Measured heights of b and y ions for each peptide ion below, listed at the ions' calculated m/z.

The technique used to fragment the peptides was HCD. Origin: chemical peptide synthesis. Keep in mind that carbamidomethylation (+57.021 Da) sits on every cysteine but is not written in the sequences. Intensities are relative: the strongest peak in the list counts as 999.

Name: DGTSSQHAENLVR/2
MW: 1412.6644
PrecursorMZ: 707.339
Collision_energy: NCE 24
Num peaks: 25
175.119 172 y1
274.103 61 b3
274.187 40 y2
361.135 29 b4
387.271 33 y3
448.167 23 b5
483.759 43 y8^2
501.314 105 y4
527.275 106 y9^2
570.791 289 y10^2
576.226 48 b6
621.315 172 y11^2
630.357 140 y5
649.826 999 y12^2
701.394 310 y6
713.285 171 b7
784.322 107 b8
838.453 437 y7
913.365 78 b9
966.512 125 y8
1027.408 37 b10
1053.544 112 y9
1140.492 41 b11
1140.576 38 y10
1239.560 148 b12

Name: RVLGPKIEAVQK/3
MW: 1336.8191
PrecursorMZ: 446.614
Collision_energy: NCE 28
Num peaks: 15
147.113 999 y1
256.177 60 b2
275.171 116 y2
326.219 103 b6^2
369.261 228 b3
374.240 94 y3
382.761 185 b7^2
426.282 475 b4
445.277 158 y4
447.282 428 b8^2
482.801 217 b9^2
532.335 156 b10^2
574.320 380 y5
651.430 285 b6
687.404 206 y6

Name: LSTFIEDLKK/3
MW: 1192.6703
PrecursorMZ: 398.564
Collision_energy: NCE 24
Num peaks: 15
147.113 140 y1
194.650 92 y3^2
201.123 250 b2
252.163 16 y4^2
275.208 72 y2
373.226 115 y6^2
388.292 121 y3
446.761 517 y7^2
449.239 47 b4
497.284 578 y8^2
503.319 189 y4
540.800 999 y9^2
632.361 527 y5
745.445 697 y6
892.514 394 y7

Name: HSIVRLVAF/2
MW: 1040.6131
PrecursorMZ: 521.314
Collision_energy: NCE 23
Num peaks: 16
166.086 201 y1
225.098 699 b2
237.123 195 y2
297.180 20 b5^2
338.182 156 b3
353.722 49 b6^2
403.256 694 b7^2
437.251 59 b4
438.774 858 b8^2
593.352 29 b5
605.377 75 y5
704.445 251 y6
805.504 122 b7
817.529 737 y7
876.541 84 b8
904.561 999 y8

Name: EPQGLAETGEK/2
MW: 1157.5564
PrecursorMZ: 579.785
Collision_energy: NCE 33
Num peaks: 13
147.113 145 y1
227.103 6 b2
276.155 89 y2
333.177 199 y3
412.183 8 b4
434.225 420 y4
466.738 24 y9^2
515.264 87 y10^2
563.267 274 y5
634.304 999 y6
747.388 165 y7
804.410 617 y8
932.468 106 y9

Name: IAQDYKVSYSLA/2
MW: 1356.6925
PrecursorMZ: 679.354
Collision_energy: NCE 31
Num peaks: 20
185.128 775 b2
203.139 999 y2
290.171 125 y3
313.187 273 b3
384.219 26 y7^2
428.214 304 b4
453.234 71 y4
453.240 71 b8^2
578.288 398 b10^2
591.277 356 b5
719.372 152 b6
767.430 302 y7
818.441 387 b7
905.473 402 b8
930.493 341 y8
1045.520 451 y9
1068.536 228 b9
1155.568 874 b10
1173.579 173 y10
1244.616 253 y11

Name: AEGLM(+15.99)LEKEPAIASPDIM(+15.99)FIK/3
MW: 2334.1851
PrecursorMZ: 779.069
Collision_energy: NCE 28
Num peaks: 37
147.113 125 y1
201.087 203 b2
258.108 282 b3
260.197 48 y2
371.193 77 b4
407.265 76 y3
440.236 597 y7^2
483.752 180 y8^2
509.250 57 b9^2
518.228 98 b5
554.301 123 y4
557.776 212 b10^2
593.295 276 b11^2
631.312 131 b6
649.837 100 b12^2
659.857 49 y12^2
667.385 194 y5
685.355 98 b13^2
728.871 38 b14^2
782.412 149 y6
788.426 44 y14^2
879.464 999 y7
888.450 106 b8
909.490 66 y16^2
966.496 772 y8
983.007 139 y17^2
1017.492 358 b9
1037.534 857 y9
1039.549 129 y18^2
1068.060 54 y19^2
1114.545 36 b10
1150.618 166 y10
1185.582 462 b11
1298.666 99 b12
1318.708 116 y12
1369.703 38 b13
1456.735 37 b14

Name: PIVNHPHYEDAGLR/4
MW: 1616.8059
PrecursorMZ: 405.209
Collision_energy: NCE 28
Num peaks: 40
144.605 21 y2^2
173.116 31 y3^2
175.119 249 y1
208.634 45 y4^2
211.144 224 b2
265.814 21 b7^3
266.148 14 y5^2
281.161 50 b5^2
288.203 182 y2
310.213 27 b3
320.168 31 b8^3
345.224 999 y3
363.182 123 b9^3
398.217 390 b7^2
398.860 21 y10^3
401.524 340 b10^3
412.201 6 y7^2
416.262 443 y4
424.255 75 b4
425.204 17 b11^3
436.874 7 y11^3
469.897 43 y12^3
479.748 108 b8^2
480.730 71 y8^2
507.592 40 y13^3
529.257 114 y9^2
531.289 377 y5
544.270 96 b9^2
561.314 95 b5
597.786 6 y10^2
601.783 410 b10^2
637.302 20 b11^2
654.808 47 y11^2
658.367 19 b6
660.331 78 y6
704.342 44 y12^2
795.426 61 b7
823.394 71 y7
960.453 8 y8
1057.506 27 y9